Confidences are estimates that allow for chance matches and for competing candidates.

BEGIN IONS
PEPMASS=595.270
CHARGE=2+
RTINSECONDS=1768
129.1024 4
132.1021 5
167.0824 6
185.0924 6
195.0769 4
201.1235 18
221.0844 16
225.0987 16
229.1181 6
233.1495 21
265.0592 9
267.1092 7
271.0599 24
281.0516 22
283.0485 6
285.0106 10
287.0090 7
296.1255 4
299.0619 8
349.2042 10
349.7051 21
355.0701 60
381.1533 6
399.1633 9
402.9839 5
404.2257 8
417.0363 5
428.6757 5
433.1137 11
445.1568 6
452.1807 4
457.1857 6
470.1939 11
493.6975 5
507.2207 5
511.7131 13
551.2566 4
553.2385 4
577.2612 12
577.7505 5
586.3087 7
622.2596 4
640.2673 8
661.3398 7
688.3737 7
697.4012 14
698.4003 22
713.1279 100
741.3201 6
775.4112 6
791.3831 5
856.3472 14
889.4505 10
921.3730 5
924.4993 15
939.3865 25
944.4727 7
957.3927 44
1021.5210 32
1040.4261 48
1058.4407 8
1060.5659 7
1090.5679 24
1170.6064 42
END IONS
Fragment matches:
ion	m/z
y1 +L	132.1021
y2 +T	233.1495
y8	791.3831
b2 +SH	225.0987
b4 +SS	399.1633
b6 +PG	553.2385
b7 +S	640.2673
b8 +T	741.3201
b9 +D	856.3472
b9^2+	428.6757
b10 +T	957.3927
b11 +T	1058.4407
b4-H2O	381.1533
b7-H2O	622.2596
b10-H2O	939.3865
b10-H2O^2+	470.1939
b11-H2O	1040.4261
Peptide call: SHSSPGSTDTTL, probability 99%
Modifications: none | Molecular formula: C47H76N14O22 | Backbone bonds with an ion: 8 of 11 | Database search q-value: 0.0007 | Protein: Mucin-12 (MUC12, Q9UKN1) | Species: Homo sapiens | Neutral mass: 1188.525 Da

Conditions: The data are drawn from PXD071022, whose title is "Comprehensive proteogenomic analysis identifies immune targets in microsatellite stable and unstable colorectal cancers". The sample originates from Homo sapiens. Sample details: material: primary tumor tissue (colon); clinical group: colorectal adenocarcinoma; extract: HLA class I peptides (W6/32 immunoprecipitation). No enzymatic digestion preceded the measurement of these peptides. Which instrument? Orbitrap Ascend.